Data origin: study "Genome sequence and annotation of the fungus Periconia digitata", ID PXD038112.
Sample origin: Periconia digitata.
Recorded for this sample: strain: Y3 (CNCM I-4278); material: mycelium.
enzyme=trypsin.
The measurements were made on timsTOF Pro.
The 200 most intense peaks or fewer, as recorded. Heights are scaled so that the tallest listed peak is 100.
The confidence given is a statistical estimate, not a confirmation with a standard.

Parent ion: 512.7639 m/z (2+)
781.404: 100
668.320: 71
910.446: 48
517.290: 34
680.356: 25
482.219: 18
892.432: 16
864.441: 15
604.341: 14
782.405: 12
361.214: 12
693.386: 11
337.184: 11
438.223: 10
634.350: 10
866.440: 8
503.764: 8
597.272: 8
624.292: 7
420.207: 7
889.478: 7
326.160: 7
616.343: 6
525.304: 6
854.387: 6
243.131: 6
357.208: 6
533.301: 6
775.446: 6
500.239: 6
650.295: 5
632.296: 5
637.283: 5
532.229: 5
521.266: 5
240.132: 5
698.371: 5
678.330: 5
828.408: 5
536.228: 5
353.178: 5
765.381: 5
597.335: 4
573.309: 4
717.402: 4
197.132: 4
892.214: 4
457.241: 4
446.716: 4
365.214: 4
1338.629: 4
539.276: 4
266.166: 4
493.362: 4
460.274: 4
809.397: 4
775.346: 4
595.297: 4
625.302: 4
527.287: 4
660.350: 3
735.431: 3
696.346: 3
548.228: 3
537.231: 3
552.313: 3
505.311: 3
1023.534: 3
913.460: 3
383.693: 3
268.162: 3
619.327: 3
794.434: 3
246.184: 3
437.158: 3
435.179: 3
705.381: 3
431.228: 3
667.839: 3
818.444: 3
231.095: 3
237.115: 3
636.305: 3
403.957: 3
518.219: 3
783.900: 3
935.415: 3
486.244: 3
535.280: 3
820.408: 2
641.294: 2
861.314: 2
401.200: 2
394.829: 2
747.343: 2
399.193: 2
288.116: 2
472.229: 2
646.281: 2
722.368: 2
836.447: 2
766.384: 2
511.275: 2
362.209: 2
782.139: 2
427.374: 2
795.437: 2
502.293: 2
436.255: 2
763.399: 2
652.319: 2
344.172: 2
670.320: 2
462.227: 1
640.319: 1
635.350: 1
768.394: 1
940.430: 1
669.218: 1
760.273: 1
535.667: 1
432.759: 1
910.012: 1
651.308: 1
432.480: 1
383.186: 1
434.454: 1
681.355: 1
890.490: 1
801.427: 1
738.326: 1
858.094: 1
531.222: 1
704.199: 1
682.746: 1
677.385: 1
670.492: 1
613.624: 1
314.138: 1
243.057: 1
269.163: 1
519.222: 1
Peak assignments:
357.208: y4
525.304: y6
693.386: y8
794.434: y9
231.095: b2
500.239: b5
597.272: b6
668.320: b7
765.381: b8
864.441: b9
314.138: b3-H2O
482.219: b5-H2O
836.447: a9
503.764: precursor-H2O 2+
240.132: internal APA
268.162: internal APV
337.184: internal PAPA
365.214: internal PAPV
436.255: internal PAPVA
533.301: internal PAPAPV
269.163: internal APV isotope
766.384: b8 isotope
795.437: y9 isotope
ID: TETPAPAPVAA
P(correct): 0.99
Could also be: none in contention
Monoisotopic mass: 1023.5237 Da | Cleavages seen: 7 of 10 | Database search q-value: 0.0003 | Species: Periconia digitata | Measured neutral mass: 1023.513 Da